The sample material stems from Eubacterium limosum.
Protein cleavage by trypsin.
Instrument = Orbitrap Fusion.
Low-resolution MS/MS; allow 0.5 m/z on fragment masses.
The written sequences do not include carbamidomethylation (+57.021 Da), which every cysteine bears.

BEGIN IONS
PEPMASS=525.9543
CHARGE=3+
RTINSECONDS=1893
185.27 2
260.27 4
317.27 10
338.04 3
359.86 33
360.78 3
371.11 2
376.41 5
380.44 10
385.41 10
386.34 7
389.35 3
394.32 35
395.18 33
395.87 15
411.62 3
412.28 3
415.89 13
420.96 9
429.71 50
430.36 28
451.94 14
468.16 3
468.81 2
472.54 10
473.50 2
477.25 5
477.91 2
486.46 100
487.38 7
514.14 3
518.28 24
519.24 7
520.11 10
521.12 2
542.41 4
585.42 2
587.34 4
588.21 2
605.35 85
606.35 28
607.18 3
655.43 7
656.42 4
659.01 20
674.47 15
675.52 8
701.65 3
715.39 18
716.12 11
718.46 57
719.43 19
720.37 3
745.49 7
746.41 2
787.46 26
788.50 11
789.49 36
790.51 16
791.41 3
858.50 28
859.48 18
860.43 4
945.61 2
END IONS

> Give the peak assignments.
260.27: y2
389.35: y3
518.28: y4
605.35: y5
718.46: y6
359.86: y6 2+
789.49: y7
451.94: y8 2+
317.27: b3
674.47: b6
787.46: b7
394.32: b7 2+
858.50: b8
429.71: b8 2+
486.46: b9 2+
659.01: b12 2+
715.39: b13 2+
587.34: y5-H2O
385.41: b7-H2O 2+
420.96: b8-H2O 2+
520.11: parent-H2O 3+
519.24: y4 M+1
606.35: y5 M+1
675.52: b6 M+1
719.43: y6 M+1
788.50: b7 M+1
790.51: y7 M+1
859.48: b8 M+1

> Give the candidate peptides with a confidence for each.
STKDELLAISEELK (0.99)